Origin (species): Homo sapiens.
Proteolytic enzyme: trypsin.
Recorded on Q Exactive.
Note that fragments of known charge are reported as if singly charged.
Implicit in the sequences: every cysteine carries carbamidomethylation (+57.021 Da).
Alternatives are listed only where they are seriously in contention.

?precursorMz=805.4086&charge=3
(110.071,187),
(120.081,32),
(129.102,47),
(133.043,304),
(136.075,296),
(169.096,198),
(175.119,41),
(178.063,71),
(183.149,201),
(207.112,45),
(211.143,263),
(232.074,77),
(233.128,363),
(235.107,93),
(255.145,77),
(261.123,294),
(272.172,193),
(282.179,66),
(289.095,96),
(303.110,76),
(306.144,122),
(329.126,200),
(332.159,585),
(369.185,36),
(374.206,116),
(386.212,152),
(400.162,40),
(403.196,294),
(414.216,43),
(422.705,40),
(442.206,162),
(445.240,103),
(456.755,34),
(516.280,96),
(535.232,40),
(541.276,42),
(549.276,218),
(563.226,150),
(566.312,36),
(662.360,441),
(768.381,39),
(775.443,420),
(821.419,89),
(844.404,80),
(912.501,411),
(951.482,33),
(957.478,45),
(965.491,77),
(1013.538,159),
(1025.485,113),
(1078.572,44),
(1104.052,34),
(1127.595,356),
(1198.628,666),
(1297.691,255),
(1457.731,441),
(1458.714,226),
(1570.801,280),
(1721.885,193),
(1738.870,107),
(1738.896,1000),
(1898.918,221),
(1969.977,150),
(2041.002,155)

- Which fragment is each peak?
  175.119 -> y1 +R; 272.172 -> y2 +P; 386.212 -> y3 +N; 549.276 -> y4 +Y; 662.360 -> y5 +L; 775.443 -> y6 +L; 912.501 -> y7 +H; 456.755 -> y7++; 1013.538 -> y8 +T; 1127.595 -> y9 +N; 1198.628 -> y10 +A; 1297.691 -> y11 +V; 1457.731 -> y12 +C; 1570.801 -> y13 +I; 821.419 -> y14++ +A; 1738.896 -> y15 +P; 1898.918 -> y16 +C; 1969.977 -> y17 +A; 2041.002 -> y18 +A; 211.143 -> b2 +IP; 374.206 -> b3 +Y; 445.240 -> b4 +A; 516.280 -> b5 +A; 844.404 -> b8 +CPA; 957.478 -> b9 +I; 255.145 -> y2-NH3; 369.185 -> y3-NH3; 1721.885 -> y15-NH3; 183.149 -> a2; 169.096 -> PA internal; 207.112 -> YA-CO internal; 232.074 -> AC internal; 233.128 -> PY-CO internal; 235.107 -> YA internal; 261.123 -> PY internal; 282.179 -> PAI internal; 303.110 -> AAC internal; 306.144 -> YAA internal; 329.126 -> ACP internal; 332.159 -> PYA internal; 400.162 -> AACP internal; 403.196 -> PYAA internal; 541.276 -> PAICV internal; 563.226 -> PYAAC internal; 110.071 -> imm(H); 133.043 -> imm(C(cam)); 136.075 -> imm(Y)

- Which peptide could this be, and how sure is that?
  IPYAACPAICVANTHLLYNPR (near certain)

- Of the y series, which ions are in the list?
  y1, y2, y3, y4, y5, y6, y7, y8, y9, y10, y11, y12, y13, y14, y15, y16, y17 and y18.

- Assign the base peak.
  What appears at m/z 1738.896 is y15, namely the last 15 residues (PAICVANTHLLYNPR), charge 1+.

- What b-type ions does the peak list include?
  b2, b3, b4, b5, b8 and b9.